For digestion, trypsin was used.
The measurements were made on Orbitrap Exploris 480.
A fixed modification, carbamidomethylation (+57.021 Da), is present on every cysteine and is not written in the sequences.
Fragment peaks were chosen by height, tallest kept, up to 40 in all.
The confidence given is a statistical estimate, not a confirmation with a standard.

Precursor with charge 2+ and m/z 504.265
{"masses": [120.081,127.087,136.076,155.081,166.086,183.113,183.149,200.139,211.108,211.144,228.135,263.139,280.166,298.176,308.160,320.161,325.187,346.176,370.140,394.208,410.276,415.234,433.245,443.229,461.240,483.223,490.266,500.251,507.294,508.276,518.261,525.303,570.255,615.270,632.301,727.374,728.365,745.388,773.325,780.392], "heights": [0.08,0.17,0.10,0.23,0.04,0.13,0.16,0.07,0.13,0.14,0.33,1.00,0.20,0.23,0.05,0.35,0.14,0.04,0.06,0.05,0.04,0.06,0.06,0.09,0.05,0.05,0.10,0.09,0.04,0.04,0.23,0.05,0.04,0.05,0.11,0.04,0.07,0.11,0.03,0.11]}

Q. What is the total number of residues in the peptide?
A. Peptide length = 9 residues.

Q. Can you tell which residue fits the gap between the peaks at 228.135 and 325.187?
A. Here the gap is 97.052, a match for proline (P) with its residue mass of 97.053.

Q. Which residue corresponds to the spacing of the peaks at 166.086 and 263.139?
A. A gap of 97.053 fits proline (P), residue mass 97.053.

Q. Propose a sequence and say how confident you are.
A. INPLSYGPF
How sure: 0.99
Not ruled out: none

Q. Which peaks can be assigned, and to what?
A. 263.14 (y2), 320.16 (y3), 228.14 (b2), 518.26 (internal PLSYG), 155.08 (internal GP), 298.18 (internal PLS), 280.17 (internal PLS-H2O), 127.09 (internal GP-CO), 183.15 (internal PL-CO), 211.14 (internal PL), 325.19 (b3), 211.11 (b2-NH3), 780.39 (y7), 745.39 (b7), 136.08 (imm Y), 120.08 (imm F), 728.37 (b7-NH3), 200.14 (a2), 483.22 (y4), 461.24 (internal PLSY), 525.30 (b5), 308.16 (b3-NH3), 570.26 (y5), 507.29 (b5-H2O), 166.09 (y1), 727.37 (b7-H2O), 508.28 (b5-NH3)

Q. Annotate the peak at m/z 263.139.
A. The ion y2 gives the peak at m/z 263.139; it corresponds to the last 2 residues (PF), charge 1+.

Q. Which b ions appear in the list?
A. b2, b3, b5 and b7.

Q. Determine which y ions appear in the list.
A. y1, y2, y3, y4, y5 and y7.